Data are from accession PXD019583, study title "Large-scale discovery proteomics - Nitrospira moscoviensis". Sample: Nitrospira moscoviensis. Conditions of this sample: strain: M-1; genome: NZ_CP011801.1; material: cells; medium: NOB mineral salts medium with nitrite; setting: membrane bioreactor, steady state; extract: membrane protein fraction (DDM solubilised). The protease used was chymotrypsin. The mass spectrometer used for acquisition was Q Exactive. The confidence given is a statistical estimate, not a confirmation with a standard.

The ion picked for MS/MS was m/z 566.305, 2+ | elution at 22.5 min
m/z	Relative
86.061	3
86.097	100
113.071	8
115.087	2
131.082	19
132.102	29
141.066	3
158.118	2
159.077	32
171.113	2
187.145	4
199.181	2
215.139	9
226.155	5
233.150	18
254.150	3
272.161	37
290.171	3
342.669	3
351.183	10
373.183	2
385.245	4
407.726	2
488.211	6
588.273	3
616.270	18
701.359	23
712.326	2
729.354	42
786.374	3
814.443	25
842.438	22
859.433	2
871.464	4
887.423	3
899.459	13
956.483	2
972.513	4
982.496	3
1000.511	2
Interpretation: SERDQLIGTL
Certainty: 99%
Other contenders: none
PTMs: none | Monoisotopic mass: 1130.5932 Da | Share of listed intensity explained: 89% | Cleavages seen: 7 of 9 | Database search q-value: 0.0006 | Organism: Nitrospira moscoviensis | Order not shown by the fragments: S1-R3
Peak annotations: 86.097 (immonium L/I), 729.354 (b6), 272.161 (y3-H2O), 159.077 (internal-GT), 132.102 (y1), 814.443 (a7), 701.359 (a6), 842.438 (b7), 131.082 (internal-GT-CO), 616.270 (b5), 233.150 (y2), 899.459 (b8), 215.139 (y2-H2O), 488.211 (b4), 871.464 (a8), 972.513 (a9), 385.245 (y4-H2O), 982.496 (b9-H2O), 290.171 (y3), 588.273 (a5), 141.066 (internal-GT-H2O), 1000.511 (b9), 373.183 (b3), 171.113 (internal-IG), 712.326 (b6-NH3)